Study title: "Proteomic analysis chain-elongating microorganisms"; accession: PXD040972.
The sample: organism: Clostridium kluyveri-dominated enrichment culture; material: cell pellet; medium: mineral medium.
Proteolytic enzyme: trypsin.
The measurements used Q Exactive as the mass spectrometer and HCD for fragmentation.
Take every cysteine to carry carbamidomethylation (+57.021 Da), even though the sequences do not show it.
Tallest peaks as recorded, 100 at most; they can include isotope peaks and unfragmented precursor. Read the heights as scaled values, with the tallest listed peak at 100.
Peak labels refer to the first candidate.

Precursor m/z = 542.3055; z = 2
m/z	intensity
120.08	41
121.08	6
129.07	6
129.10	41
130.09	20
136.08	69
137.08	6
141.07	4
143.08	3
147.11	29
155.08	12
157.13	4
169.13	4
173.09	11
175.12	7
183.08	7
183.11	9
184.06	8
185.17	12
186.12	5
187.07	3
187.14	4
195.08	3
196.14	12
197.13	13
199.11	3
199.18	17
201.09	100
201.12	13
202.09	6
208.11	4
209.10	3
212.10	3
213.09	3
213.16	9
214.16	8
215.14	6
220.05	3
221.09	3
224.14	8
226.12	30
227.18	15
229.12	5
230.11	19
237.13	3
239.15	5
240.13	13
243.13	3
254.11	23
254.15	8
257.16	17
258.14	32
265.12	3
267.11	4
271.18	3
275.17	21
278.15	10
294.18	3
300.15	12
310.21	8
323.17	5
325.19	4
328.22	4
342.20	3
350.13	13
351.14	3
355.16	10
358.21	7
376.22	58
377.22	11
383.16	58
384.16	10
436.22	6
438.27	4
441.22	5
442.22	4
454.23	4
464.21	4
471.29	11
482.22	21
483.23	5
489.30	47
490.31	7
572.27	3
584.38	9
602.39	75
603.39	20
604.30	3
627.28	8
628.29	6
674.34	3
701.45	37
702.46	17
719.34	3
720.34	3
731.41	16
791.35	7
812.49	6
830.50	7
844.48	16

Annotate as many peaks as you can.
y1 147.11, y2 275.17, y3 376.22, y4 489.30, y5 602.39, y6 701.45, y7 830.50, b2 183.08, b3 254.11, b4 383.16, b5 482.22, y1-H2O 129.10, y1-NH3 130.09, y2-H2O 257.16, y2-NH3 258.14, y3-H2O 358.21, y4-H2O 471.29, y5-H2O 584.38, y7-H2O 812.49, b5-H2O 464.21, a2 155.08, a3 226.12, a4 355.16, a5 454.23, int(AA) 143.08, int(AE-CO) 173.09, int(VL-CO) 185.17, int(LT-CO) 187.14, int(LT-H2O) 197.13, int(LL-CO) 199.18, int(AE) 201.09, int(EV-CO) 201.12, int(TQ-H2O) 212.10, int(VL) 213.16, int(LT) 215.14, int(LL) 227.18, int(EV) 229.12, int(TQ) 230.11, int(AEV) 300.15, int(LLT-H2O) 310.21, int(LLT) 328.22, int(EVL) 342.20, int(AE) 13C 202.09, y3 13C 377.22, b4 13C 384.16, b5 13C 483.23, y4 13C 490.31, y5 13C 603.39, y6 13C 702.46

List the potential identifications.
(-17.03)-QAAEVLLTQK - 0.99

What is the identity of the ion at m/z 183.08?
The ion b2 accounts for m/z 183.08: the first 2 residues (QA), charge 1+.

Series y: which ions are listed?
y1, y2, y3, y4, y5, y6 and y7.

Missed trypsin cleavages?
Zero missed sites.

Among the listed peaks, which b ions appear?
b2, b3, b4 and b5.